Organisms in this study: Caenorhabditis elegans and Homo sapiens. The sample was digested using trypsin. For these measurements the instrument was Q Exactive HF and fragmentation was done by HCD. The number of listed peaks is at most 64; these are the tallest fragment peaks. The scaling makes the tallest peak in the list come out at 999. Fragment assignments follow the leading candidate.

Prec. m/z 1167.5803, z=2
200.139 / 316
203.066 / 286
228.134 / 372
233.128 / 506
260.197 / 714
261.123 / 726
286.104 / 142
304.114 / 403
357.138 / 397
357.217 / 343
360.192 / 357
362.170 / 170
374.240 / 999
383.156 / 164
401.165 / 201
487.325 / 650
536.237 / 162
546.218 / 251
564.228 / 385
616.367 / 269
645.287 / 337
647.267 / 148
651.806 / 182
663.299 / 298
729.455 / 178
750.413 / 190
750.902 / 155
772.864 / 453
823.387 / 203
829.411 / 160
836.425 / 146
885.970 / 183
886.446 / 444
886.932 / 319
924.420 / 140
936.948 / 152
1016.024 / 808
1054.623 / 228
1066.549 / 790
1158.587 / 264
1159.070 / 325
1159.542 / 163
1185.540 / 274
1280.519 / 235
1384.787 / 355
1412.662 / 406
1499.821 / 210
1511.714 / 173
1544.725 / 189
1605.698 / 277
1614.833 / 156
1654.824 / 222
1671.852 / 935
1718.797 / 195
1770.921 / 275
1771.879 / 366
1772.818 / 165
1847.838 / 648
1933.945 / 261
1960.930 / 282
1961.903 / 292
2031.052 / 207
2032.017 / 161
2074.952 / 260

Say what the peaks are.
y2 +IK 260.197 | y3 +N 374.240 | y4 +I 487.325 | y5 +E 616.367 | y6 +I 729.455 | y9 +PVE 1054.623 | y12 +SSR 1384.787 | y13 +D 1499.821 | y13++ 750.413 | y14 +D 1614.833 | y15 +G 1671.852 | y15++ 836.425 | y16 +V 1770.921 | y16++ 885.970 | y18 +PY 2031.052 | y18++ 1016.024 | y19++ +T 1066.549 | b2 +SD 203.066 | b3 +T 304.114 | b4 +P 401.165 | b5 +Y 564.228 | b6 +V 663.299 | b12 1280.519 | b15 +PVE 1605.698 | b16 +I 1718.797 | b17 +E 1847.838 | b17++ 924.420 | b18 +I 1960.930 | b19 +N 2074.952 | y3-NH3 357.217 | y15-NH3 1654.824 | b3-H2O 286.104 | b4-H2O 383.156 | b5-H2O 546.218 | b6-H2O 645.287 | a5 536.237 | precursor-H2O++ 1158.587 | precursor-NH3++ 1159.070 | int(IN-CO) 200.139 | int(IN) 228.134 | int(PY-CO) 233.128 | int(PY) 261.123 | int(PYV) 360.192 | int(TPY) 362.170 | int(PYVGDD) 647.267

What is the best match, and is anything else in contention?
SDTPYVGDDSSRPVEIEINIK
Est. probability: 0.99

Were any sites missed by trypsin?
None.

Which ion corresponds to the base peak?
m/z 374.240 is y3: the last 3 residues (NIK), charge 1+.

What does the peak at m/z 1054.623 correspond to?
The peak at m/z 1054.623 is y9: the last 9 residues (PVEIEINIK), charge 1+.